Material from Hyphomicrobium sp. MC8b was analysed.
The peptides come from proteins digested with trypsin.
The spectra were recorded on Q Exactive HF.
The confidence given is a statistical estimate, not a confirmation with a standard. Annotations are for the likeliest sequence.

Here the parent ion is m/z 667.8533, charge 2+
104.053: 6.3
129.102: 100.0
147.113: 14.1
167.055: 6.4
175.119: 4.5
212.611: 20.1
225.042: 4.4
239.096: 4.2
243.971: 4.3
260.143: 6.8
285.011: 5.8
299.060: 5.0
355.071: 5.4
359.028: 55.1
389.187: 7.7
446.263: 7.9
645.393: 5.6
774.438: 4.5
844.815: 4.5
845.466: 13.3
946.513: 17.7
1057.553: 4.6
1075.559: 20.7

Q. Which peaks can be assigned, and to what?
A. 104.05 imm M; 129.10 y1-18; 147.11 y1; 260.14 b2; 389.19 b3; 446.26 y4; 645.39 y6; 774.44 y7; 845.47 y8; 946.51 y9; 1057.55 y10-18; 1075.56 y10

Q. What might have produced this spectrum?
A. MKETAEAKLGEK [99%]

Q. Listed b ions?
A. b2 and b3.

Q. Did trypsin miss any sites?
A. Missed cleavages: 2; C-terminal to K2 and K8.

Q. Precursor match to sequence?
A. The calculated m/z is 667.8529, so the error is +0.7 ppm.

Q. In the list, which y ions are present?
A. y1, y4, y6, y7, y8, y9 and y10.